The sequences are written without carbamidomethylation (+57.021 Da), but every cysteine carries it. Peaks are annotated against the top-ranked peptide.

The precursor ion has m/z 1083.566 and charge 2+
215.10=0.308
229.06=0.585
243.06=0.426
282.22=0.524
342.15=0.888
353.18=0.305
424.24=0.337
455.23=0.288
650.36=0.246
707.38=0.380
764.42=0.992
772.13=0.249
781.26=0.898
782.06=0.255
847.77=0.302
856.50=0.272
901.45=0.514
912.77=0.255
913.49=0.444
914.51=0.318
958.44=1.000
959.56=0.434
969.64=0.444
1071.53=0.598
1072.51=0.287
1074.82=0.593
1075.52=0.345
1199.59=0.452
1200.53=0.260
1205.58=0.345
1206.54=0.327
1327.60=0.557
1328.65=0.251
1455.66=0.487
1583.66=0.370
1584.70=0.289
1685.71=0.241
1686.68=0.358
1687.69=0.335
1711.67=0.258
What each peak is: 958.44: y10, 764.42: y8, 342.15: b3, 1071.53: y11, 1074.82: p-H2O(2+), 229.06: b2, 1327.60: y13, 282.22: y2, 901.45: y9, 1455.66: y14, 1199.59: y12, 969.64: y18(2+), 959.56: y10+i, 707.38: y7, 1583.66: y15, 1075.52: p-NH3(2+), 424.24: y4, 353.18: y3, 1584.70: y15+i, 455.23: b4, 1072.51: y11+i, 856.50: y16(2+), 1200.53: y12+i, 1711.67: y16, 912.77: y17(2+), 1328.65: y13+i, 650.36: y6
Proposed sequence: DILLQQQQQLGHGGPEAAPR(+10.01)
Match confidence: 99%
Elemental formula: C86[13C]6H150N26[15N]4O30
Calculated monoisotopic mass: 2165.1217 Da
Bonds covered: 16 of 19
Protein: Interferon regulatory factor 2-binding protein 2 (IRF2BP2, Q7Z5L9)
Organism: Homo sapiens
Measured neutral mass: 2165.117 Da
Residues whose order the peaks leave open: D1-I2, P15-E16, P19-R20

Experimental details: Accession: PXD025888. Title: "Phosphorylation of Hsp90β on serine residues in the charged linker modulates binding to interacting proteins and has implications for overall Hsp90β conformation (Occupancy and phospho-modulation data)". The sample comes from Homo sapiens. Tandem mass spectra were obtained on Orbitrap Fusion. Fragments were measured at unit resolution, so match them within 0.5 m/z.